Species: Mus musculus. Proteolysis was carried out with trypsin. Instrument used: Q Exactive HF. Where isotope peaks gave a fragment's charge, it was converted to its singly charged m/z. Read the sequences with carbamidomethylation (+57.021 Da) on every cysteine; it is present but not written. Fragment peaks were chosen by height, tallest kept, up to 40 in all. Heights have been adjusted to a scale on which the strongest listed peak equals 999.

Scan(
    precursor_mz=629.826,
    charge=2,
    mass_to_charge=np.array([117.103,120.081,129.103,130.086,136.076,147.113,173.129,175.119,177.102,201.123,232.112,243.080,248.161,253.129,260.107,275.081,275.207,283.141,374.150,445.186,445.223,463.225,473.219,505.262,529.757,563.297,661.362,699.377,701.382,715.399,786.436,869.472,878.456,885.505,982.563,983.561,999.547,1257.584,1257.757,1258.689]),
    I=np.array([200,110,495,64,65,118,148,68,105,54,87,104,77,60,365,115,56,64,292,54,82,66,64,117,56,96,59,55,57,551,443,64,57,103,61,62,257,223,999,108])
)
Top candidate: VCNVAPIAGETK [near certain]
Mods: only the fixed ones; Chemical formula: C53H91N15O18S; Theoretical neutral mass: 1257.6387 Da; Intensity explained: 52%; Taxon: Mus musculus; Order not fixed by the main ion series: V1-C2, P6-I7, A8-E10
Annotated peaks: 715.399: y7; 129.103: y1-H2O; 786.436: y8; 260.107: b2; 374.150: b3; 999.547: y10; 147.113: y1; 505.262: y5; 275.081: internal CN; 885.505: y9; 232.112: a2; 445.223: a4; 248.161: y2; 130.086: y1-NH3; 473.219: b4; 445.186: internal CNVA